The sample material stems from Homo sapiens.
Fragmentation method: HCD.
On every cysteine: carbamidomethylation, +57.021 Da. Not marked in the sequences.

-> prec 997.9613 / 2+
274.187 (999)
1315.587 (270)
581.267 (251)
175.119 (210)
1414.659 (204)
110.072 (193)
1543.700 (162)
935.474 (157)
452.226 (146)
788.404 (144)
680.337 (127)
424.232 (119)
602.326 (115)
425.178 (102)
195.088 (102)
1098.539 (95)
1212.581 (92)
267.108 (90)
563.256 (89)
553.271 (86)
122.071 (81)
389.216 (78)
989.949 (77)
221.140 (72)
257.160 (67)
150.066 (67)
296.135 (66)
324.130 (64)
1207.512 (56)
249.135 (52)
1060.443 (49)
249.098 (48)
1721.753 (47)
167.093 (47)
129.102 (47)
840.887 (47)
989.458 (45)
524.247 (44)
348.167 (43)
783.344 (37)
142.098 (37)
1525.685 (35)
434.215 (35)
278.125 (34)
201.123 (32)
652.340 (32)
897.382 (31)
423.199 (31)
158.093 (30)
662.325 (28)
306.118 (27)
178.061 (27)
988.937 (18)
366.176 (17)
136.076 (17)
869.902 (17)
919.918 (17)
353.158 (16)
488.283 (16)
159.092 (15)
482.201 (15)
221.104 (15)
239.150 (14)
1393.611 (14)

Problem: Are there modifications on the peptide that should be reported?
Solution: Negative.

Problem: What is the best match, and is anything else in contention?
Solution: VTGHEVCNYFWNVDVR
Conf.: firm

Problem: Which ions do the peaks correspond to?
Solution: 110.072 Imm-H; 136.076 Imm-Y; 158.093 y1-NH3; 159.092 Imm-W; 167.093 int. GH-CO; 175.119 y1; 195.088 int. GH; 201.123 b2; 249.098 int. HE-H2O; 257.160 y2-NH3; 267.108 int. HE; 274.187 y2; 278.125 int. TGH-H2O; 296.135 int. TGH; 306.118 int. GHE-H2O; 324.130 int. GHE; 348.167 int. HEV-H2O; 366.176 int. HEV; 389.216 y3; 423.199 int. GHEV; 425.178 int. TGHE; 488.283 y4; 524.247 b5; 602.326 y5; 783.344 b7; 788.404 y6; 897.382 b8; 935.474 y7; 989.458 precursor-NH3²⁺; 1060.443 b9; 1098.539 y8; 1207.512 b10; 1212.581 y9; 1393.611 b11; 1721.753 b14

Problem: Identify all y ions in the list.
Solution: y1, y2, y3, y4, y5, y6, y7, y8 and y9.

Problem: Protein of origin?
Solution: Ceramide transfer protein (CERT1, Q9Y5P4), residues 453 to 468.

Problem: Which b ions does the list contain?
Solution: b2, b5, b7, b8, b9, b10, b11 and b14.

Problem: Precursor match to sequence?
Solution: The calculated value is m/z 997.9625, and the resulting error is -1.2 ppm.